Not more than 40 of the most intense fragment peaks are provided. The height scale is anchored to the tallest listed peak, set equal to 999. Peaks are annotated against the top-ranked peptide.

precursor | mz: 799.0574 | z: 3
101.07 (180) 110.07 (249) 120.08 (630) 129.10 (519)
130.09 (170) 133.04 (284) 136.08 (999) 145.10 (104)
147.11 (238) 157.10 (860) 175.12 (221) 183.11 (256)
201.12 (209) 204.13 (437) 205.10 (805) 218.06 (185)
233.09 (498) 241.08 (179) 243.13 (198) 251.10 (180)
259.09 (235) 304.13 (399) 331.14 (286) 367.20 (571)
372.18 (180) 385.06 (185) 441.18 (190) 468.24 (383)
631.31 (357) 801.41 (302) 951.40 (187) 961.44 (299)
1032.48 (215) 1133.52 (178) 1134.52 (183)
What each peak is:
147.11 y1 +K
204.13 y2 +G
367.20 y3 +Y
468.24 y4 +T
631.31 y5 +Y
801.41 y7 +GL
961.44 y8 +C(cam)
1032.48 y9 +A
1133.52 y10 +T
233.09 b2 +TM
304.13 b3 +A
951.40 b8
129.10 y1-H2O
130.09 y1-NH3
205.10 a2
183.11 internal VT-H2O
201.12 internal VT
218.06 internal C(cam)G
241.08 internal EE-H2O
243.13 internal LE
259.09 internal EE
331.14 internal C(cam)GL
372.18 internal LEE
120.08 imm. F
133.04 imm. C(cam)
136.08 imm. Y
1134.52 y10 iso1
Likeliest peptide: TMAFLEEELVVTAC(cam)GLYTYGK, 0.99
Modified residues: carbamidomethylation on C14
Calculated mass: 2394.1487 Da
Precursor mass error: +0.7 ppm
Explained intensity: 81%
Cleavages seen: 12 of 20
Order not fixed by the main ion series: T1-M2, F4-E8, L9-V11, G15-L16

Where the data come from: Sample source (organism): Rattus norvegicus. Sample details: method: nanoLC-MS/MS, data-dependent acquisition, label-free. The protease here was trypsin.